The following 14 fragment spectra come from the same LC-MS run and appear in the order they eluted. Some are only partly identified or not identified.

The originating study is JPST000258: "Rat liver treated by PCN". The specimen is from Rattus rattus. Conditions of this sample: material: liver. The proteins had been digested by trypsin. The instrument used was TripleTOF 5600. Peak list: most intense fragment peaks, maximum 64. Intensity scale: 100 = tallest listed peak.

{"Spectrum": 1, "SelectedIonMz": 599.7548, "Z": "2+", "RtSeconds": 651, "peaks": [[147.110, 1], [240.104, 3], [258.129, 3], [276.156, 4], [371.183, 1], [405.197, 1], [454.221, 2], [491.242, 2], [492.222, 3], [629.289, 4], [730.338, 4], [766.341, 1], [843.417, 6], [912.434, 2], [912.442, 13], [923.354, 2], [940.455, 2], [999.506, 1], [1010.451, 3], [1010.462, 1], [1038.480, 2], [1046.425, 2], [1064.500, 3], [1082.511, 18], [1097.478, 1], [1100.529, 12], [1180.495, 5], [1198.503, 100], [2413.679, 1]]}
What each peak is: 147.11 [y1] | 276.16 [y2] | 405.20 [y3] | 492.22 [y4] | 629.29 [y5] | 730.34 [y6] | 843.42 [y7] | 912.44 [y8-H3PO4] | 923.35 [b8] | 1198.50 [precursor]
Peptide call: TSS(ph)LTHSEEK
Conf.: low, 60%
Also possible: TS(ph)SLTHSEEK - very low, 20%; T(ph)SSLTHSEEK - very low, 15%
The peaks do not settle the modification site.

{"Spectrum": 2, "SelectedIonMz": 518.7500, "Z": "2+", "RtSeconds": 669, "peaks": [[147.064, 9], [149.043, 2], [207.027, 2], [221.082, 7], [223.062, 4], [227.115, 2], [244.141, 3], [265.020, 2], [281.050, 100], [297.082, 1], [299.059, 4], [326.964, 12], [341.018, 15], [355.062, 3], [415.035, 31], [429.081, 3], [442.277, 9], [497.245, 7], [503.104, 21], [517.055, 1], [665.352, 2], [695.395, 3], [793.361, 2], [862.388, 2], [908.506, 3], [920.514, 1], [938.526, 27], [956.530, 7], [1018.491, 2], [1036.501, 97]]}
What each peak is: 227.12 [b2-NH3] | 244.14 [b2] | 442.28 [y4] | 497.25 [b5-H3PO4] | 695.40 [y7-H3PO4] | 793.36 [y7] | 862.39 [b8] | 1036.50 [precursor]
Peptide call: SRPSS(ph)PAVR
Conf.: moderate, 70%
Also possible: SRPS(ph)SPAVR - very low, 20%
The peaks do not settle the modification site.

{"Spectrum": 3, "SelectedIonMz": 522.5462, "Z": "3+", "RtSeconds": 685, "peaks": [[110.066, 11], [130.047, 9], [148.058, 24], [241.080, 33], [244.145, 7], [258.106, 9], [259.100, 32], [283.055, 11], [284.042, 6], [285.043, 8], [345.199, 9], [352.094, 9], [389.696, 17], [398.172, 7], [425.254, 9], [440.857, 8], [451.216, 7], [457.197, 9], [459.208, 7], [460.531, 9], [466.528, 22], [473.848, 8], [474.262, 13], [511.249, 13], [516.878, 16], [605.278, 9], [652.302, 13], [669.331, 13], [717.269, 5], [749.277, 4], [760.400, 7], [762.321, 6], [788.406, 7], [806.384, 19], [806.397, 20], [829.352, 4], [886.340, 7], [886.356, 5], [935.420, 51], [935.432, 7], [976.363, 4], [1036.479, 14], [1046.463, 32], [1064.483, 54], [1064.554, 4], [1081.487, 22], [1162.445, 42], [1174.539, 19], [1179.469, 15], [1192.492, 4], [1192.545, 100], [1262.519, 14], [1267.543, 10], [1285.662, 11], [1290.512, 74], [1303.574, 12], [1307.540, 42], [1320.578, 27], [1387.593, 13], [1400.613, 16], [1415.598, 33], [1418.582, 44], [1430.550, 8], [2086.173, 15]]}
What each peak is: 148.06 [y1] | 244.15 [b2] | 258.11 [y2-H2O] | 516.88 [precursor-NH3³⁺] | 669.33 [b7-H3PO4] | 806.40 [b8-H3PO4] | 886.36 [y7] | 935.43 [b9-H3PO4] | 1064.48 [b10-H3PO4] | 1162.45 [b10] | 1192.55 [b11-H3PO4] | 1262.52 [a11] | 1290.51 [b11] | 1320.58 [b12-H3PO4] | 1418.58 [b12]
Peptide call: SRT(ph)PSASHEEQQE
Conf.: low, 45%
Also possible: SRTPS(ph)ASHEEQQE - very low, 30%; S(ph)RTPSASHEEQQE - very low, 15%; SRTPSAS(ph)HEEQQE - very low, 10%
The peaks do not settle the modification site.

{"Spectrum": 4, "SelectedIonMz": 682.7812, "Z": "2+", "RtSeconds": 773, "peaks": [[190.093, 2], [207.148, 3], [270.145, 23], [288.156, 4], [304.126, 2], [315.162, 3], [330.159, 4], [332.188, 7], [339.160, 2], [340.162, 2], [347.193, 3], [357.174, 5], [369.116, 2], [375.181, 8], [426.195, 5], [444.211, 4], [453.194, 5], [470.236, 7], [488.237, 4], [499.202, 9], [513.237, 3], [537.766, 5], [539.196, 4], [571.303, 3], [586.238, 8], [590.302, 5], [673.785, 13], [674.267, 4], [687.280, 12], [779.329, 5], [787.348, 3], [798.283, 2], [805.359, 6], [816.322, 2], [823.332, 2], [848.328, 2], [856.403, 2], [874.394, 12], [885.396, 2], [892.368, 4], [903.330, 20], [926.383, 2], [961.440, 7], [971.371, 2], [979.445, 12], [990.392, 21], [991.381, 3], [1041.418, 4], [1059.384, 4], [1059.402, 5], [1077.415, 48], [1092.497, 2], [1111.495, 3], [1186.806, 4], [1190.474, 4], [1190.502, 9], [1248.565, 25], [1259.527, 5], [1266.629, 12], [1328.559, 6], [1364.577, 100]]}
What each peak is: 270.15 [b3-H2O] | 288.16 [b3] | 315.16 [y3-NH3] | 332.19 [y3] | 347.19 [a4] | 357.17 [b4-H2O] | 375.18 [b4] | 444.21 [b5-H2O] | 488.24 [y5-H3PO4] | 673.79 [precursor-H2O²⁺] | 674.27 [precursor-NH3²⁺] | 687.28 [y6] | 779.33 [b8] | 805.36 [y8-H3PO4] | 816.32 [y7] | 903.33 [y8] | 979.45 [y10-H3PO4] | 990.39 [y9] | 1059.40 [y10-H2O] | 1077.42 [y10] | 1092.50 [y11-H3PO4] | 1190.50 [y11] | 1259.53 [y12-H2O]
Peptide call: SSLSSSETSS(ph)QGK
Conf.: moderate, 65%
Also possible: SSLSSSETS(ph)SQGK - very low, 20%; SSLSSSET(ph)SSQGK - very low, 15%
The peaks do not settle the modification site.

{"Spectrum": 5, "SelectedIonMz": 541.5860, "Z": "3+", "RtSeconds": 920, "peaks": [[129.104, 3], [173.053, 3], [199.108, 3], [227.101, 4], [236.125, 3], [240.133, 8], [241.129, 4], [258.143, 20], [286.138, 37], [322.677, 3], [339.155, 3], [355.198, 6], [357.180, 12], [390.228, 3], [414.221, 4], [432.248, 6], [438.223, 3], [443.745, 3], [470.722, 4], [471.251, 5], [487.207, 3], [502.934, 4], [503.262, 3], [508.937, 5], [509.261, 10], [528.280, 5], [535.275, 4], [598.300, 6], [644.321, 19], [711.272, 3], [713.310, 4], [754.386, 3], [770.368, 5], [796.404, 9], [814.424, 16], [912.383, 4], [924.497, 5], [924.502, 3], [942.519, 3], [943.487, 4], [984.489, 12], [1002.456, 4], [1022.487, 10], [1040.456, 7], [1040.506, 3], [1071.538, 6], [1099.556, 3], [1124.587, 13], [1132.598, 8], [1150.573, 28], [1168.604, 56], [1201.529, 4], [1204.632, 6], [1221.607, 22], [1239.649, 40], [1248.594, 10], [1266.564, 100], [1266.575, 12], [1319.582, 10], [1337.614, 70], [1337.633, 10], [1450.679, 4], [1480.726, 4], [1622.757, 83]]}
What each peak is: 129.10 [y1-H2O] | 173.05 [b2] | 258.14 [a3] | 286.14 [b3] | 322.68 [y5²⁺] | 355.20 [internal-PEK] | 357.18 [b4] | 432.25 [y3] | 912.38 [y7] | 942.52 [y8-H3PO4] | 1022.49 [y8-H2O] | 1071.54 [y9-H3PO4] | 1168.60 [y10-H3PO4] | 1239.65 [y11-H3PO4] | 1266.58 [y10] | 1319.58 [y11-H2O] | 1337.61 [y11] | 1450.68 [y12]
Peptide call: DGLAPEKTS(ph)PDREK
Conf.: moderate, 80%
Also possible: DGLAPEKT(ph)SPDREK - very low, 15%
The peaks do not settle the modification site.

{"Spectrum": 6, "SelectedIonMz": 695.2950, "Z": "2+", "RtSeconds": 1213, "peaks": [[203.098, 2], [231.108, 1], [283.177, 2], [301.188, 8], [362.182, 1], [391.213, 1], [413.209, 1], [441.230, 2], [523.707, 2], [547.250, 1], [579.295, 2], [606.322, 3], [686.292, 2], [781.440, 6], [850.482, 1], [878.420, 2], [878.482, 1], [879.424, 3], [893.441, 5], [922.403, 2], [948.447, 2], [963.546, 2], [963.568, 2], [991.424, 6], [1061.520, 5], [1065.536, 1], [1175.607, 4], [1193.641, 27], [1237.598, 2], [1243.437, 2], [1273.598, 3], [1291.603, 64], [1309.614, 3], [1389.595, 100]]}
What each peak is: 283.18 [y3-H2O] | 301.19 [y3] | 391.21 [y8-H3PO4²⁺] | 413.21 [b4-H3PO4] | 523.71 [y9²⁺] | 686.29 [precursor-H2O²⁺] | 781.44 [y8-H3PO4] | 879.42 [y8] | 922.40 [b8] | 948.45 [y9-H3PO4] | 991.42 [b9-H3PO4] | 1061.52 [y10-H3PO4]
Peptide call: TELS(ph)PSRAS(ph)PGK
Conf.: high, 85%

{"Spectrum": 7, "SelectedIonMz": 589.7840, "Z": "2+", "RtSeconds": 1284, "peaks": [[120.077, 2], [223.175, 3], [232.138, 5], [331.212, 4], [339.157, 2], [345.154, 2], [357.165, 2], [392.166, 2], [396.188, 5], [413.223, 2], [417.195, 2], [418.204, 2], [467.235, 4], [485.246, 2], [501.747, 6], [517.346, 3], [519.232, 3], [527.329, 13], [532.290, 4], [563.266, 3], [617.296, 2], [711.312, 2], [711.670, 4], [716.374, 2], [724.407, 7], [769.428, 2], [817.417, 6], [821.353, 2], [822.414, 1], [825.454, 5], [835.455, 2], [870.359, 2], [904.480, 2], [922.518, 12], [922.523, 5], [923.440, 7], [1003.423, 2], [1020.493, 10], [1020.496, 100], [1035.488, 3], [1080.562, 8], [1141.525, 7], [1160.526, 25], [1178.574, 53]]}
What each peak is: 232.14 [y2] | 331.21 [y3] | 339.16 [y6-NH3²⁺] | 467.24 [b5-H2O] | 485.25 [b5] | 501.75 [y9-H2O²⁺] | 527.33 [y5] | 724.41 [y7-H3PO4] | 825.45 [y8-H3PO4] | 922.52 [y9-H3PO4] | 923.44 [y8] | 1020.49 [y9]
Peptide call: GTPTQS(ph)PVVGR
Conf.: high, 95%

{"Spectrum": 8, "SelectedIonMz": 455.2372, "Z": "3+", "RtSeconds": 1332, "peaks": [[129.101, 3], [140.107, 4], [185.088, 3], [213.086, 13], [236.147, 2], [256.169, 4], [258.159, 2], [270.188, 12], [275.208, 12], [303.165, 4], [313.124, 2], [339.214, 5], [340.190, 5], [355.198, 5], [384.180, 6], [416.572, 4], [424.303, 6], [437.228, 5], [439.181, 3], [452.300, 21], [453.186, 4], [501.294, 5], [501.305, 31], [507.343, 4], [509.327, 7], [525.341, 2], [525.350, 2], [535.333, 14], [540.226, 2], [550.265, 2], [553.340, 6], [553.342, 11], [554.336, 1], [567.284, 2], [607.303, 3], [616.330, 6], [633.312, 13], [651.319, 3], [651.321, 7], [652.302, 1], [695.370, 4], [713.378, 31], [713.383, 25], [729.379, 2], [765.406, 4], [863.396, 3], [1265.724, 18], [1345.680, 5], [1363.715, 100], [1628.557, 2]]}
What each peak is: 129.10 [y1-H2O] | 270.19 [b2] | 275.21 [y2] | 339.21 [b3-H3PO4] | 355.20 [internal-PEK] | 439.18 [internal-PDPE] | 452.30 [b4-H3PO4] | 501.31 [y4] | 550.27 [b4] | 553.34 [b5-H3PO4] | 616.33 [y5] | 633.31 [b5-H2O] | 651.32 [b5] | 695.37 [y6-H2O] | 713.38 [y6] | 863.40 [b7]
Peptide call: RLS(ph)LTPDPEKK
Conf.: very high, 99%

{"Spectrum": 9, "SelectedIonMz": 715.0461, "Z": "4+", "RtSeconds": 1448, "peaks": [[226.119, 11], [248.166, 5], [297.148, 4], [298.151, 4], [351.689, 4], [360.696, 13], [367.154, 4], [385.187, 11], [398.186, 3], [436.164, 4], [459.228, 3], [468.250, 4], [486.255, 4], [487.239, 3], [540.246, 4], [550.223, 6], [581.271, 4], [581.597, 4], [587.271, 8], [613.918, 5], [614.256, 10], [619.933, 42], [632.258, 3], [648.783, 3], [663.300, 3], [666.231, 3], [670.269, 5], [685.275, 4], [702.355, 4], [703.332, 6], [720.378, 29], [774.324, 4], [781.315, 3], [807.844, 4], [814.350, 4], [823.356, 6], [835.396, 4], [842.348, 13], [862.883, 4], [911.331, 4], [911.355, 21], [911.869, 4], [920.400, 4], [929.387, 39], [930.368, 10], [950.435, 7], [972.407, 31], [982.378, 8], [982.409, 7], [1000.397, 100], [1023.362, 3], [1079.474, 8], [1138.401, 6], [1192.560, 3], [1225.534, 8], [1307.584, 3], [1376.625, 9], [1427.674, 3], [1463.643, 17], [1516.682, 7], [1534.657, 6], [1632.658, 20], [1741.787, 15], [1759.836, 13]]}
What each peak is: 226.12 [internal-PQ] | 351.69 [y6-H2O²⁺] | 360.70 [y6²⁺] | 398.19 [y10³⁺] | 468.25 [y4-H2O] | 540.25 [y9²⁺] | 619.93 [y16³⁺] | 648.78 [b13²⁺] | 670.27 [b6] | 702.36 [y6-H2O] | 720.38 [y6] | 781.32 [y13²⁺] | 835.40 [y7] | 911.36 [b9-H2O] | 929.39 [y16²⁺] | 950.44 [y8] | 972.41 [a10] | 982.38 [b10-H2O] | 1000.40 [b10] | 1079.47 [y9] | 1192.56 [y10] | 1307.58 [y11] | 1376.63 [y12-H3PO4] | 1463.64 [y13-H3PO4] | 1534.66 [y14-H3PO4] | 1632.66 [y14]
Peptide call: (pyro)-QDASERGDSAPQASS(ph)DLEDDPHTHTK
Conf.: low, 55%
Also possible: (pyro)-QDASERGDSAPQAS(ph)SDLEDDPHTHTK - very low, 35%
The peaks do not settle the modification site.

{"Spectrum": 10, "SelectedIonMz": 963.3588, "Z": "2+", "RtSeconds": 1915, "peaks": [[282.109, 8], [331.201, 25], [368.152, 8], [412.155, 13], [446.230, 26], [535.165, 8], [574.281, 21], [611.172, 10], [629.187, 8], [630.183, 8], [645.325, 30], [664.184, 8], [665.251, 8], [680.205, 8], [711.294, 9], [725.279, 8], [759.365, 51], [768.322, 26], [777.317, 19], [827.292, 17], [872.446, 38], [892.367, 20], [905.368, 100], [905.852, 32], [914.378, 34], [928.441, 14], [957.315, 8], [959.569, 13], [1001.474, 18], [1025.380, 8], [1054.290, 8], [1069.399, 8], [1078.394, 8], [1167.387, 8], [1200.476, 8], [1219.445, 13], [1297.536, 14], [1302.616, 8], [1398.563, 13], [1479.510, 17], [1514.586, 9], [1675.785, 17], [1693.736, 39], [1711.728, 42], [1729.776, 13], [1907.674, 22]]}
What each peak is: 331.20 [y3] | 446.23 [y4] | 574.28 [y5] | 611.17 [b6-H2O] | 629.19 [b6] | 645.33 [y6] | 759.37 [y7] | 872.45 [y8] | 914.38 [precursor-H3PO4²⁺] | 1001.47 [y9] | 1297.54 [y11] | 1398.56 [y12]
Peptide call: SAS(ph)SDTS(ph)EELNAQDSPK
Conf.: low, 40%
Also possible: SASS(ph)DTS(ph)EELNAQDSPK - very low, 30%; S(ph)ASSDTS(ph)EELNAQDSPK - very low, 20%
The peaks do not settle the modification site.

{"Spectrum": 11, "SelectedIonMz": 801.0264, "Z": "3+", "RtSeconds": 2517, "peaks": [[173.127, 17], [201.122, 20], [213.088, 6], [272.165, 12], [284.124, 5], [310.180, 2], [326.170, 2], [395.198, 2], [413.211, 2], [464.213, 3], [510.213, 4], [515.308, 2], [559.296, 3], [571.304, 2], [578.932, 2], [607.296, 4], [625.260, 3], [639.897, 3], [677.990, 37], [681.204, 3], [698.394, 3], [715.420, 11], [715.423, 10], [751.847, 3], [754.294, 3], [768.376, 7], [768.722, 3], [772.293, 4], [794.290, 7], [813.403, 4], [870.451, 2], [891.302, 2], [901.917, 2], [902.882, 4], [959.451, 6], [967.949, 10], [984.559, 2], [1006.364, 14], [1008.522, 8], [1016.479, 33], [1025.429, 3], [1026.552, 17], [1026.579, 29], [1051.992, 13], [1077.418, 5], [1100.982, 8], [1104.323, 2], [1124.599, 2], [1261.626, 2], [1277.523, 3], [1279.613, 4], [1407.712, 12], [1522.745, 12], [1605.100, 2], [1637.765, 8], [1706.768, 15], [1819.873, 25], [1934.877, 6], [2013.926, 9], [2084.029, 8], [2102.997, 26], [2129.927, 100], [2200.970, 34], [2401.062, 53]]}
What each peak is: 173.13 [a2] | 201.12 [b2] | 213.09 [internal-PD] | 272.17 [b3] | 515.31 [y4] | 571.30 [y10²⁺] | 698.39 [y6-NH3] | 715.42 [y6] | 768.38 [precursor-H3PO4³⁺] | 902.88 [y15²⁺] | 967.95 [y17-H3PO4²⁺] | 1016.48 [b19-H3PO4²⁺] | 1025.43 [b10-H3PO4] | 1026.58 [y9] | 1051.99 [y19-H3PO4²⁺] | 1100.98 [y19²⁺] | 1124.60 [y10-NH3] | 1261.63 [y11-NH3] | 1277.52 [b12-H3PO4] | 1407.71 [y12] | 1522.75 [y13] | 1637.77 [y14] | 1706.77 [y15-H3PO4] | 1819.87 [y16-H3PO4] | 1934.88 [y17-H3PO4] | 2103.00 [y19-H3PO4] | 2129.93 [b19] | 2200.97 [y19]
Peptide call: SLAPDLS(ph)DDEHDPVDSISRPR
Conf.: very high, 99%

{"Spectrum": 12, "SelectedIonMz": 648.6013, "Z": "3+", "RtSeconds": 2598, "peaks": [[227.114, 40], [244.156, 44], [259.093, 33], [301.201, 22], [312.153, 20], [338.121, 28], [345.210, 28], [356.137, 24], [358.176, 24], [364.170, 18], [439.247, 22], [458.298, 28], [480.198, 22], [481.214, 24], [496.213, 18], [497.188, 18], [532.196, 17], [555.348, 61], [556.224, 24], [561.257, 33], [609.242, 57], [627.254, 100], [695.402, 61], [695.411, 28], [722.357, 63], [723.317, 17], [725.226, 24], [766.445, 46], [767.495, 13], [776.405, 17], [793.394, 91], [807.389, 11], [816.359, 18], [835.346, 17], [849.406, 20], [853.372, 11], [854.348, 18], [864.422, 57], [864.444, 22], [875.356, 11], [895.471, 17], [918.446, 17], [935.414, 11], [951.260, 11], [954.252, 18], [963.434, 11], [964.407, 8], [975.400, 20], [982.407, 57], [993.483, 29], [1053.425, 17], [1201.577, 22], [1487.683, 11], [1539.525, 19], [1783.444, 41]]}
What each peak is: 259.09 [b2] | 345.21 [y3] | 458.30 [y4] | 555.35 [y5] | 627.25 [b6-H3PO4] | 695.41 [y7-H3PO4] | 722.36 [y6] | 725.23 [b6] | 766.45 [y8-H3PO4] | 793.39 [y7] | 853.37 [b8-H3PO4] | 864.42 [y8] | 895.47 [y9-H3PO4] | 982.41 [b9-H3PO4] | 993.48 [y9] | 1053.43 [b10-H3PO4]
Peptide call: EEVAS(ph)EPEEAAS(ph)PITPK
Conf.: very high, 99%

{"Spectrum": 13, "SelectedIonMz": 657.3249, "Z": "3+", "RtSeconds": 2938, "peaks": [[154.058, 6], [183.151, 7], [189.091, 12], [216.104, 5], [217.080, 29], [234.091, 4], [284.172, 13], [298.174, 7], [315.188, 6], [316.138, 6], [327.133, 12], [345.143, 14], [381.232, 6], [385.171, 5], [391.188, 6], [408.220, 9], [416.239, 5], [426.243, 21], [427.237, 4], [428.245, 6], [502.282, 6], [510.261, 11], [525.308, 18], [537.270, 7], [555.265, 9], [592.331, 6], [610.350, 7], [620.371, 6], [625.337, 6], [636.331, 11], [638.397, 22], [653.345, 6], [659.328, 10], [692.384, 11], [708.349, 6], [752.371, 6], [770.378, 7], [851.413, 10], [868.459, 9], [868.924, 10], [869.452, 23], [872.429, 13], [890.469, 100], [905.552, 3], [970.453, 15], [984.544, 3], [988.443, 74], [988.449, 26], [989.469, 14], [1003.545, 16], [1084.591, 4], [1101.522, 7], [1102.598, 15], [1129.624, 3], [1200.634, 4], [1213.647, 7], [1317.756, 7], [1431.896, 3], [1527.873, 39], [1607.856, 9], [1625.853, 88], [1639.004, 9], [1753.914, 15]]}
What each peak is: 217.08 [b2] | 284.17 [y2] | 298.17 [internal-PLS] | 327.13 [b3-H2O] | 345.14 [b3] | 502.28 [y9-H3PO4²⁺] | 510.26 [y4] | 537.27 [b5-H2O] | 692.38 [y6-H3PO4] | 708.35 [y12²⁺] | 752.37 [b7-H2O] | 770.38 [b7] | 851.41 [b8-H2O] | 868.46 [y15-H2O²⁺] | 868.92 [y15-NH3²⁺] | 869.45 [b8] | 890.47 [y8-H3PO4] | 970.45 [y8-H2O] | 988.45 [y8] | 1003.55 [y9-H3PO4] | 1101.52 [y9] | 1527.87 [y14-H3PO4] | 1625.85 [y14] | 1753.91 [y15]
Peptide call: SEQPLSQVLPTLS(ph)PEHK
Conf.: very high, 98%

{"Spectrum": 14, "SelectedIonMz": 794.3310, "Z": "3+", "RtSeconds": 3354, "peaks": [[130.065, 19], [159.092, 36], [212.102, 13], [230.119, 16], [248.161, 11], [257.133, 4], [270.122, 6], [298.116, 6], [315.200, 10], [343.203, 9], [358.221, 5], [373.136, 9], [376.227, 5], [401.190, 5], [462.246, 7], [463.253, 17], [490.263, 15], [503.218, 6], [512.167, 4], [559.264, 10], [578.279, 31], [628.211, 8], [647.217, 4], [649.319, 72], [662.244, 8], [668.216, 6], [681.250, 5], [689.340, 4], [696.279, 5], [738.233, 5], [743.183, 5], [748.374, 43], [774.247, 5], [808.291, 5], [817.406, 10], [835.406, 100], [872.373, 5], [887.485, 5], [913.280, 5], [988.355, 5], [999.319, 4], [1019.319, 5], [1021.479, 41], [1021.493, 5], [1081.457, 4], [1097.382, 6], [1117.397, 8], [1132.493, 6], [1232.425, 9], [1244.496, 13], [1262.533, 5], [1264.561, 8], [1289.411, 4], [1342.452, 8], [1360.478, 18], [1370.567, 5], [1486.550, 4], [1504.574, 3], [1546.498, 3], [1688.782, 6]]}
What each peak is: 159.09 [imm. W] | 212.10 [b3-H2O] | 248.16 [y2] | 315.20 [a4] | 343.20 [b4] | 463.25 [y4] | 490.26 [b5] | 578.28 [y5] | 649.32 [y6] | 748.37 [y7] | 817.41 [y8-H2O] | 835.41 [y8] | 988.36 [b9] | 1021.49 [y9] | 1117.40 [b10] | 1232.43 [b11] | 1262.53 [b12-H3PO4] | 1264.56 [y11] | 1342.45 [b12-H2O] | 1360.48 [b12]
Peptide call: ASALFS(ph)SDEEDQWSVADSQTK
Conf.: low, 50%
Also possible: ASALFSS(ph)DEEDQWSVADSQTK - low, 45%
The peaks do not settle the modification site.